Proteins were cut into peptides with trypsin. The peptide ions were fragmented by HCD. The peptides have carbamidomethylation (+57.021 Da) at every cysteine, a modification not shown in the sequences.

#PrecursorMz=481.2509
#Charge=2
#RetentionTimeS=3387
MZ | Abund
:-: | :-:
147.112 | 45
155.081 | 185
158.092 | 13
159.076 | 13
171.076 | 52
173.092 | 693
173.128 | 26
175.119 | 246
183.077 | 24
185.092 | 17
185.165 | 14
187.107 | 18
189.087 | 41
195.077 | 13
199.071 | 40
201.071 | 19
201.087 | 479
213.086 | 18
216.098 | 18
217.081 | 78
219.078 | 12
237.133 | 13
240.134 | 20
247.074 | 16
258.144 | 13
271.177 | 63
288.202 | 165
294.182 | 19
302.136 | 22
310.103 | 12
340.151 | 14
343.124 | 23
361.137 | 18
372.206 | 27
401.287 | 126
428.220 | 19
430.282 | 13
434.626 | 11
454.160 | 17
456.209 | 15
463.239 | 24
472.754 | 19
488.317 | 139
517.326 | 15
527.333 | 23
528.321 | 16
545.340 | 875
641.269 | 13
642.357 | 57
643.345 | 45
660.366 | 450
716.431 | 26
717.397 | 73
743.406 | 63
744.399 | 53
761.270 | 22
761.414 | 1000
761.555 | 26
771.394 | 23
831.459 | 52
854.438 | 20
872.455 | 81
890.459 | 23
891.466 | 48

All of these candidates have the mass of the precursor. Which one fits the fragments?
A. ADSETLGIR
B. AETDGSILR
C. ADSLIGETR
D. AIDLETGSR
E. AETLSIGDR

The answer is AETDGSILR, option B.

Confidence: 0.99
Marked peaks: y1 at 175.119 | y2 at 288.202 | y3 at 401.287 | y4 at 488.317 | y5 at 545.340 | y6 at 660.366 | y7 at 761.414 | y8 at 890.459 | b2 at 201.087 | b3 at 302.136 | y1-NH3 at 158.092 | y2-NH3 at 271.177 | y5-H2O at 527.333 | y6-H2O at 642.357 | y6-NH3 at 643.345 | y7-H2O at 743.406 | y7-H2O 2+ at 372.206 | b2-H2O at 183.077 | a2 at 173.092 | int(TD-CO) at 189.087 | int(TD-H2O) at 199.071 | int(TD) at 217.081 | int(GSI-H2O) at 240.134 | int(GSI) at 258.144 | int(TDGS) at 361.137